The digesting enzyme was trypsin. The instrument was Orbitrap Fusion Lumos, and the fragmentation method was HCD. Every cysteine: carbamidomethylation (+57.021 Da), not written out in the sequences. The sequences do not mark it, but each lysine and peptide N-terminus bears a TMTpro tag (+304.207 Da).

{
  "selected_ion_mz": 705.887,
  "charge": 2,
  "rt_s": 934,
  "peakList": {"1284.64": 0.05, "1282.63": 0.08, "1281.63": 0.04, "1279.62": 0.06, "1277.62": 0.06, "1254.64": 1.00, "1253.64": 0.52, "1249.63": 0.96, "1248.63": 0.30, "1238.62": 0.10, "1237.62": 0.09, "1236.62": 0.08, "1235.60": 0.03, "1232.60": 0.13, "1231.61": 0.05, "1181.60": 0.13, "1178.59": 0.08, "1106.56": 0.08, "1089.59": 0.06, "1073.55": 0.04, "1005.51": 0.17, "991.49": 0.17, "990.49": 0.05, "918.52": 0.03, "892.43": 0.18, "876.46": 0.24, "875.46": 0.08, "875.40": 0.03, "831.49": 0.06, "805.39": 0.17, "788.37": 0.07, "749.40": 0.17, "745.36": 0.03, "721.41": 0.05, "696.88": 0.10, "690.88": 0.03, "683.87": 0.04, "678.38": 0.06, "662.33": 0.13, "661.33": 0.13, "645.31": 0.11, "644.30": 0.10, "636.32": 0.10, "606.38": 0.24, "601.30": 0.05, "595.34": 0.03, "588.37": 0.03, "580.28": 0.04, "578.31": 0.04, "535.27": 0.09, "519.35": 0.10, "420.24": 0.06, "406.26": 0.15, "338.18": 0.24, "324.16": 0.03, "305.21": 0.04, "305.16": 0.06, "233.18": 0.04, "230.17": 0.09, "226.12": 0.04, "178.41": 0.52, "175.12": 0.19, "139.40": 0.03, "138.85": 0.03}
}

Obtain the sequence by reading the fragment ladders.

Precursor m/z 705.887, charge 2+, neutral mass 1409.759 Da.

y series, reading in from the C-terminus, initial value water plus a proton (19.018):
y1 175.12: +156.10 = R
y(n) 580.28: +405.16 = an unresolved gap
y(n) 805.39: +225.11 = perhaps P + Q (order unknown)
y(n) 892.43: +87.04 = S
y(n) 1005.51: +113.08 = L/I
Delta mass, final y ion to intact peptide (MH+): 405.26 = T with the terminal +304.21

b series read N-terminus first; origin at a proton (1.007):
b1 406.26: +405.25 = T with the terminal +304.21
b2 519.35: +113.09 = L/I
b3 606.38: +87.03 = S
b5 831.49: +225.11 = perhaps P + Q (order unknown)
b6 918.52: +87.03 = S
b8 1089.59: +171.07 = perhaps G + N (order unknown)
Last b ion to whole peptide (MH+, less water): 303.17 = perhaps F + R (order unknown)

Given the precursor mass, the b ion at 1089.59 and the y ion at 175.12 break bonds that are 147.06 apart: F

Reading, N- to C-terminus: TLS[225.11]S[171.07]FR (unresolved stretches are given as masses). Read L as L or I.

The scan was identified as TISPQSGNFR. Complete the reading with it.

The gap of 225.11 is PQ, calculated 225.111.
The gap of 171.07 is GN, calculated 171.064.
Whole peptide: calculated 1409.759 Da, measured 1409.759.

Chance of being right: 0.99
Identified fragments: y1 (175.12), y2-17 (305.16), intact tag (305.21), b1 (406.26), b2 (519.35), y5 (580.28), b3-18 (588.37), b3 (606.38), precursor-18^2+ (696.88), y7-17 (788.37), y7 (805.39), b5 (831.49), y8-17 (875.40), y8 (892.43), b6 (918.52), y9 (1005.51), b8 (1089.59)